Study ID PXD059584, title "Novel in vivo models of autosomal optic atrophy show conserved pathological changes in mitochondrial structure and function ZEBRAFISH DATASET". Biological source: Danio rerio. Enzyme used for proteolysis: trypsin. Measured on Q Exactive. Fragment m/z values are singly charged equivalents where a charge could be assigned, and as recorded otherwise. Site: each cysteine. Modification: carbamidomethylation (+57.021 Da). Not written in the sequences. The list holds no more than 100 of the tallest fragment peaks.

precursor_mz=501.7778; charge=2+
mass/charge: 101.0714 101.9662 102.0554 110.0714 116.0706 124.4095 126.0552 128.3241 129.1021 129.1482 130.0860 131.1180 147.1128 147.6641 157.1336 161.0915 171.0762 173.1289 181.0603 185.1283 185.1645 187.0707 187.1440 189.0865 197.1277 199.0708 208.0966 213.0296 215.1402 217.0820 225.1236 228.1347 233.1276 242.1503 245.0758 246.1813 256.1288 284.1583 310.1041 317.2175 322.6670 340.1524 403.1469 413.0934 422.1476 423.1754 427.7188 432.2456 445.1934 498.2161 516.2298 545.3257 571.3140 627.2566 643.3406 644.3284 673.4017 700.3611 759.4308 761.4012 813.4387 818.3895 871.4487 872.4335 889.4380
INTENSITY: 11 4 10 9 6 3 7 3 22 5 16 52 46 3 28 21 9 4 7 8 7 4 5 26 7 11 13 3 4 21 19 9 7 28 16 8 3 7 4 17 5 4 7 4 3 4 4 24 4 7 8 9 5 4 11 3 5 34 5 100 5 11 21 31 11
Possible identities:
* LQSEIDAVK | firm
Chemical formula: C43H75N11O16 | Precursor mass error: +1.7 ppm | Share of listed intensity explained: 45% | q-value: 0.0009 | Protein: Keratin, type II cytoskeletal 8 (krt8, Q6NWF6) | Residues whose order the peaks leave open: L1-Q2, S3-E4
Peak annotations: 101.07 Q immonium, 102.06 E immonium, 129.10 y1-18, 130.09 y1-17, 147.11 y1, 225.12 b2-17, 242.15 b2, 246.18 y2, 317.22 y3, 432.25 y4, 445.19 int(SEID), 545.33 y5, 571.31 b5, 761.40 y7, 871.45 y8-18, 872.43 y8-17